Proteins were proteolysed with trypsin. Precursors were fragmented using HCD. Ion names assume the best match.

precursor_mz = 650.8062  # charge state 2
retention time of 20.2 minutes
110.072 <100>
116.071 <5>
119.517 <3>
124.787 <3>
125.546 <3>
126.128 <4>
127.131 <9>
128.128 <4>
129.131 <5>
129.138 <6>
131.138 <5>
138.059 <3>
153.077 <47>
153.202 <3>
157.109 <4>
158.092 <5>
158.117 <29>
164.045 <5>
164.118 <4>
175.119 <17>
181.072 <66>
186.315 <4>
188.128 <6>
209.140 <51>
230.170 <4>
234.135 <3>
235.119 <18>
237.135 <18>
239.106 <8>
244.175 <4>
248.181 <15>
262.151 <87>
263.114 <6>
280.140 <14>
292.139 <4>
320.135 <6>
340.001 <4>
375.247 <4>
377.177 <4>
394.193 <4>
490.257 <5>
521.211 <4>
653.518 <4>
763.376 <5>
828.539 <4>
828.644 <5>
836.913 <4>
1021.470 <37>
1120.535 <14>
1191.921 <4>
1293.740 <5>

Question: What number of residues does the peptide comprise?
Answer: Number of residues: 11.

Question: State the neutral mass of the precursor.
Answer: Subtract 1.00728 from the m/z and multiply the result by 2: 1299.598 Da.

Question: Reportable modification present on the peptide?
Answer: Yes, the peptide has carbamylation on the N-terminus and carbamidomethylation on C7.

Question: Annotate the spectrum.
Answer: 175.12 (y1), 262.15 (y2), 377.18 (y3), 490.26 (y4), 763.38 (y6), 1021.47 (y9), 1120.54 (y10), 181.07 (b1), 280.14 (b2), 157.11 (y1-H2O), 158.09 (y1-NH3), 521.21 (b5-NH3), 153.08 (a1), 110.07 (immonium H)

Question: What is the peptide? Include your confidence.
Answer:
* (+43.01)-HVGSNLC(+57.02)LDSR - secure

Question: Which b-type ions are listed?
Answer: b1 and b2.

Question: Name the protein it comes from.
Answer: Polypeptide N-acetylgalactosaminyltransferase 2 (GALNT2, Q10471), residues 533 to 543.

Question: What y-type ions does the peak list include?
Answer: y1, y2, y3, y4, y6, y9 and y10.